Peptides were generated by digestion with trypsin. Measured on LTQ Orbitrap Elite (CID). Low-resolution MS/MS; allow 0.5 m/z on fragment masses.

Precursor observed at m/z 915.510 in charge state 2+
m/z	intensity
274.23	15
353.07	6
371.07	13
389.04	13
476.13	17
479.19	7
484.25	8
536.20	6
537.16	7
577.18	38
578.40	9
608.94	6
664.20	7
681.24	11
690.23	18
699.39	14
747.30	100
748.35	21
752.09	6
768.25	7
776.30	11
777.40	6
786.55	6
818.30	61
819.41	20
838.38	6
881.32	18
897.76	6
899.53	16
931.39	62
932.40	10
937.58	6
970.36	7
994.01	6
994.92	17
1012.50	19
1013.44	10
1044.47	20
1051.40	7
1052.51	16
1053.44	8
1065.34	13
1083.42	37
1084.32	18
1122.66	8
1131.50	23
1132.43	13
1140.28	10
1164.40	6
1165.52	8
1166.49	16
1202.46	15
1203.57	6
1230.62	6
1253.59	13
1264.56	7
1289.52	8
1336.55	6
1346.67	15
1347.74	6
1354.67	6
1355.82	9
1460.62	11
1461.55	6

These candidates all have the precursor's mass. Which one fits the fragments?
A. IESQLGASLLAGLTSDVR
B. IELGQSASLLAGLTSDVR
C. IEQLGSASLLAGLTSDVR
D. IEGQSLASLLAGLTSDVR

(C)

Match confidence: 0.99
Labelled peaks:
ion	m/z
y2	274.23
y3	389.04
y4	476.13
y5	577.18
y6	690.23
y7	747.30
y8	818.30
y9	931.39
y10	1044.47
y11	1131.50
y12	1202.46
y13	1289.52
y14	1346.67
b3	371.07
b4	484.25
b7	699.39
b10	1012.50
b11	1083.42
b13	1253.59
b14	1354.67
b3-H2O	353.07
b7-H2O	681.24
b8-H2O	768.25
b9-H2O	881.32
b14-H2O	1336.55
y7 isotope	748.35
y8 isotope	819.41
y9 isotope	932.40
b10 isotope	1013.44
b11 isotope	1084.32
y11 isotope	1132.43
y12 isotope	1203.57
y14 isotope	1347.74